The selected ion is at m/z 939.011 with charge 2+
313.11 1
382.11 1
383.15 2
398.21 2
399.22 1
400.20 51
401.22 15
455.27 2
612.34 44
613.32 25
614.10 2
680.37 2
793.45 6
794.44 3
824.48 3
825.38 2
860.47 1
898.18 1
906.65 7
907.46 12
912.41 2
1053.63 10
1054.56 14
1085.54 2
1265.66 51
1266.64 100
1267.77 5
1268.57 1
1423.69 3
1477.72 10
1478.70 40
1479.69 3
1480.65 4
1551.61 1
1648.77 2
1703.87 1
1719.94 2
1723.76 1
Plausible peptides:
  [TMT6plex]-PAGPQLFLPDPDPQR: confident
Mods: a TMT 6/10/11-plex tag on the N-terminus
Molecular formula: C83[13C]4H134N21[15N]O24
Calculated mass: 1876.0046 Da
Explained intensity: 46%
Bond coverage: 7 of 14
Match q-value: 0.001
Protein: Protein PAXX (PAXX, Q9BUH6)
Species: Homo sapiens
Precursor neutral mass: 1876.007 Da
Identified fragments: y3 at 400.20 | b10 at 1265.66 | y5 at 612.34 | y3+i at 401.22 | b8 at 1053.63 | b12 at 1477.72 | b6 at 793.45 | b6+i at 794.44 | y7 at 824.48 | b5 at 680.37 | b3 at 455.27 | y3-NH3 at 383.15 | b2 at 398.21

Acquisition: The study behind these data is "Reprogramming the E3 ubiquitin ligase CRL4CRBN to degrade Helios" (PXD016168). Taxonomy: Homo sapiens. Experimental condition: run type: fraction series; strain: Jurkat; material: cells; health: T-cell acute lymphoblastic leukemia cell line; time: 4 hours; tmt channels: vehicle (DMSO) x3, ALV1 1 µM, ALV2 1 µM; fraction: 3. The proteins had been digested by trypsin. Run on Orbitrap Fusion Lumos, fragmented with CID. MS2 resolution: low (0.5 m/z tolerance).